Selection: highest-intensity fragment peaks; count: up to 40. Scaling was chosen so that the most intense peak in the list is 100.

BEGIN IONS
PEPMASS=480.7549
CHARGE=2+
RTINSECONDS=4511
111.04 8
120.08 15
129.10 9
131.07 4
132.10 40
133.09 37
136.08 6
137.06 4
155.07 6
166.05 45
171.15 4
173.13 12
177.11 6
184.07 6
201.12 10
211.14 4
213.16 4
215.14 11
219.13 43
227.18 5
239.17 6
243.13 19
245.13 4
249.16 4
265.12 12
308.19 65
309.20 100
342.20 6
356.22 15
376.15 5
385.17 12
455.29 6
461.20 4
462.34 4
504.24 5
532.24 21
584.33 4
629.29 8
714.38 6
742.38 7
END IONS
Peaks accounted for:
mz,ion
219.13,y2
132.10,y1
532.24,b5
120.08,imm(F)
385.17,internal PSEA
201.12,y2-H2O
629.29,b6
742.38,b7
714.38,a7
504.24,a5
245.13,b2
461.20,b4
Proposed sequence: FPSEAPISL
Conf.: 0.99
Error: -1.2 ppm
Explained intensity: 30%
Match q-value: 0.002
Residues the ladder does not order: F1-P2, S3-E4

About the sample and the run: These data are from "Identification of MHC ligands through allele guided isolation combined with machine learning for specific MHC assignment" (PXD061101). Origin (species): Homo sapiens. Experimental condition: strain: LP-1; material: cell line MHC class I immunopeptides; extract: 50% acetonitrile C18 elution. Sample preparation did not include digestion with a protease. Fragmentation was carried out by HCD, with Q Exactive as the instrument.